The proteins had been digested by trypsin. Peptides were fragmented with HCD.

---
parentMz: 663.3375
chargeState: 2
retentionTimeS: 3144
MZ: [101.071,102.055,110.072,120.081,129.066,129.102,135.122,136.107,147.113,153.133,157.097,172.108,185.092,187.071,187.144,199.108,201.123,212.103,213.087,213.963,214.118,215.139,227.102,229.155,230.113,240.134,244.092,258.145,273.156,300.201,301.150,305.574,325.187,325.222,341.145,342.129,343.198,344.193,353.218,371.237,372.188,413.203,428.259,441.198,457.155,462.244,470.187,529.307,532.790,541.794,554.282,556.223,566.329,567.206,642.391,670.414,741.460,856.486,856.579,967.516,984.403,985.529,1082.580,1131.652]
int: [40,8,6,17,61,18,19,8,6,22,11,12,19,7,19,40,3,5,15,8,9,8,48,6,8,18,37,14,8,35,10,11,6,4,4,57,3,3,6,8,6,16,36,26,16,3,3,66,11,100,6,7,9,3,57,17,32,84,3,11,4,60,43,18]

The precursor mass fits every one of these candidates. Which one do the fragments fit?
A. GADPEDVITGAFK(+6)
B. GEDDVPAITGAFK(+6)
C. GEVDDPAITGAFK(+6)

Choice A, GADPEDVITGAFK(+6). A count of matched b and y ions gives 15 for A, 7 for B and 7 for C.

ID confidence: high
What each peak is: 153.133 [y(1)+], 300.201 [y(2)+], 371.237 [y(3)+], 428.259 [y(4)+], 529.307 [y(5)+], 642.391 [y(6)+], 741.460 [y(7)+], 856.486 [y(8)+], 985.529 [y(9)+], 1082.580 [y(10)+], 541.794 [y(10)++], 129.066 [b(2)+], 244.092 [b(3)+], 341.145 [b(4)+], 470.187 [b(5)+], 135.122 [y(1)-H2O+], 136.107 [y(1)-NH3+], 967.516 [y(9)-H2O+], 532.790 [y(10)-H2O++], 567.206 [b(6)-H2O+], 101.071 [a(2)+], 185.092 [internal-DP-CO], 187.071 [internal-AD], 187.144 [internal-IT-CO], 199.108 [internal-PE-CO], 212.103 [internal-TGA-H2O], 213.087 [internal-DP], 215.139 [internal-IT], 227.102 [internal-PE], 230.113 [internal-TGA], 342.129 [internal-DPE], 343.198 [internal-ITGA], 441.198 [internal-PEDV], 457.155 [internal-DPED], 554.282 [internal-PEDVI], 102.055 [E immonium], 120.081 [F immonium]